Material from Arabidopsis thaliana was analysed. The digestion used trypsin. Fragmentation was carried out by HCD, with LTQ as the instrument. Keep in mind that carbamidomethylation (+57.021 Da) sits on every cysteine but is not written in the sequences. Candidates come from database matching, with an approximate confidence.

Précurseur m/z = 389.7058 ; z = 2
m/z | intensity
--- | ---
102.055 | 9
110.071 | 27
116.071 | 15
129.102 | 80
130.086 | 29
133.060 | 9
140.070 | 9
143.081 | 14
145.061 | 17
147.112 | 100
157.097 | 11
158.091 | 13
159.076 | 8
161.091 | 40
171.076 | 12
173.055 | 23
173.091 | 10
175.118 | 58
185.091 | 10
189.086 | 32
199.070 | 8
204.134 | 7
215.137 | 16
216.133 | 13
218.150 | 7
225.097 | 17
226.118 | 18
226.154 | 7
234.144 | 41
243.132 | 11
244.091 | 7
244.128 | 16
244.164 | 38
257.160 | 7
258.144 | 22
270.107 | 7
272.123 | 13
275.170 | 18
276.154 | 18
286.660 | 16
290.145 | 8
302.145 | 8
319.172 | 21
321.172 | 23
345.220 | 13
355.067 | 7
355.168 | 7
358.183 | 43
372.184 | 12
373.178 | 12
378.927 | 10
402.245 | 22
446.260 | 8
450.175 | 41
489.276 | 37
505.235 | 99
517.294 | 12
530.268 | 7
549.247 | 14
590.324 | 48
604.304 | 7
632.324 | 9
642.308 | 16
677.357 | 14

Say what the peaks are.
[(158.09, "y1-17"), (161.09, "a2"), (171.08, "b2-18"), (175.12, "y1"), (189.09, "b2"), (226.12, "internal-SGV-18"), (244.13, "internal-SGV"), (272.12, "b3-18"), (286.66, "y6-18^2"), (345.22, "y3"), (402.25, "y4"), (489.28, "y5"), (590.32, "y6"), (677.36, "y7")]

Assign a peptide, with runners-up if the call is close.
TSTSGVAR [very high, 98%]

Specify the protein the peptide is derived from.
Protein QUA-QUINE STARCH (QQS, Q3E7K4), residues 36 to 43 (not unique: other genes encoding it, 3).